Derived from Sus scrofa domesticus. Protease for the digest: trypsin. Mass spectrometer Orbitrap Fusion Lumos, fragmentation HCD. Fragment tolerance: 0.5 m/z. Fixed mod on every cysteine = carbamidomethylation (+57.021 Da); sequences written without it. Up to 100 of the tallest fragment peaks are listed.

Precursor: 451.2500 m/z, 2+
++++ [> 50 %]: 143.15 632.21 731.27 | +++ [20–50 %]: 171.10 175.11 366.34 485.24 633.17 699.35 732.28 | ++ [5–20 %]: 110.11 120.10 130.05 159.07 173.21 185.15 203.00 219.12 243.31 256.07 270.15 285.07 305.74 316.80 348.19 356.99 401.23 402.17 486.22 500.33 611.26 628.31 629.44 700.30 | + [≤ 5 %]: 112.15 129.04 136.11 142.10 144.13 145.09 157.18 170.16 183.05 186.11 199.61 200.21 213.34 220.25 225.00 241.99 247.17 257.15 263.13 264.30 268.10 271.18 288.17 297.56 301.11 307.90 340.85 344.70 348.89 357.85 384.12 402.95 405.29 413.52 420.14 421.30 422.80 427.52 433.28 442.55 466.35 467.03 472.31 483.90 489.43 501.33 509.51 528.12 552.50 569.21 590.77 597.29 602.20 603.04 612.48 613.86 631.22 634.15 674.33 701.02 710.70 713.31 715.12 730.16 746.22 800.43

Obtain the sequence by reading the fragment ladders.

The precursor at m/z 451.2500 with charge 2+ has a neutral mass of 900.485 Da.

Reading from the C-terminal end, the y series starts at water plus a proton (19.018):
y? 185.15: +166.13 = an open gap
y? 348.19: +163.04 = Y
y? 485.24: +137.05 = H
y? 632.21: +146.97 = F
y? 731.27: +99.06 = V
Step from the final y ion to the whole peptide (MH+): 170.22 = a gap that could be A + V, or G + L/I

b ions: N-terminus first, starting mass one proton (1.007):
b2 171.10: +170.09 = a gap that could be A + V, or G + L/I
b3 270.15: +99.05 = V

Result: <170.09>VFHY<166.13>, incomplete where a mass is shown.

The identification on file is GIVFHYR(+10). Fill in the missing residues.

- GI: calculated 170.106, observed 170.09
- R(+10): calculated 166.109, observed 166.13
Calculated mass 900.485 Da; observed 900.485 Da.

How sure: high, 99%
Peaks accounted for: 185.15 [y1] | 348.19 [y2] | 485.24 [y3] | 632.21 [y4] | 316.80 [y4++] | 731.27 [y5] | 366.34 [y5++] | 171.10 [b2] | 270.15 [b3] | 699.35 [b6-H2O] | 143.15 [a2] | 110.11 [imm(H)] | 120.10 [imm(F)] | 136.11 [imm(Y)] | 486.22 [y3 isotope] | 633.17 [y4 isotope] | 700.30 [b6-H2O isotope] | 732.28 [y5 isotope]